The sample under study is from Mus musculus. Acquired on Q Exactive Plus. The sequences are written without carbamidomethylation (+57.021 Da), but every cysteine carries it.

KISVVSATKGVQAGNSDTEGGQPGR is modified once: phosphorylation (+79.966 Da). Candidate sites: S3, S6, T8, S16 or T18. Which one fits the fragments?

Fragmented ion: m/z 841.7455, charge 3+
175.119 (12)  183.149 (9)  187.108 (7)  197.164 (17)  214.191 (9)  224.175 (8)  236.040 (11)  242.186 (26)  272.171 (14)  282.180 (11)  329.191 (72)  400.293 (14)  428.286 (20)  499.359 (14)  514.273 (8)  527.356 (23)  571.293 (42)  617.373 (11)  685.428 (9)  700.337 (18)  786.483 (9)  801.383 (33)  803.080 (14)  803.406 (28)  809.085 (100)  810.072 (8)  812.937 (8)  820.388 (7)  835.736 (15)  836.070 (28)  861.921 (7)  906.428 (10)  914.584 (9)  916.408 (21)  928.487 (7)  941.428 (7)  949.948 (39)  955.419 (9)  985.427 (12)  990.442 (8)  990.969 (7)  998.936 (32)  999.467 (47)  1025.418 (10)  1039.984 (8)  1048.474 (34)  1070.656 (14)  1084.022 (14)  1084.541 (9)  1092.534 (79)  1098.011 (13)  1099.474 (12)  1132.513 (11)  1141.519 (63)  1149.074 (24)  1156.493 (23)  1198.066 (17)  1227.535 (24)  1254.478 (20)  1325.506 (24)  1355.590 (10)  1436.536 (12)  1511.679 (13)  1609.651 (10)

Answer: S16 (KISVVSATKGVQAGNS[Phospho]DTEGGQPGR). y8 at 801.383, b17++ at 861.921 and y9 at 916.408 can be matched with the modification on S16, but not with it on T18. Ion evidence (b11 at 1070.656, y12 at 1254.478 and y13 at 1325.506) fits S16, not T8. The fragment evidence, b11 at 1070.656, y12 at 1254.478 and y13 at 1325.506, agrees with S16 but not with S6.

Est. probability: 99%
What each peak is: y1 = 175.119, int. SV = 187.108, a2 = 214.191, b2-H2O = 224.175, b2 = 242.186, y3 = 329.191, a4 = 400.293, b4 = 428.286, a5 = 499.359, y5 = 514.273, b5 = 527.356, y6 = 571.293, b7 = 685.428, y7 = 700.337, y8 = 801.383, parent-H3PO4+++ = 809.085, b17-H3PO4++ = 812.937, y17-H3PO4++ = 820.388, parent-H2O+++ = 835.736, parent-NH3+++ = 836.070, b17++ = 861.921, y19-H3PO4++ = 906.428, y9 = 916.408, y20-H3PO4++ = 949.948, y19++ = 955.419, y10-H3PO4 = 985.427, y20++ = 998.936, y21++ = 1048.474, b11 = 1070.656, y23-H3PO4++ = 1092.534, b22++ = 1098.011, y11-H3PO4 = 1099.474, y23-H2O++ = 1132.513, y23++ = 1141.519, y24-H3PO4++ = 1149.074, y12-H3PO4 = 1156.493, y24++ = 1198.066, y13-H3PO4 = 1227.535, y12 = 1254.478, y13 = 1325.506, y14-H3PO4 = 1355.590, y14-NH3 = 1436.536, y16-H3PO4 = 1511.679, y16 = 1609.651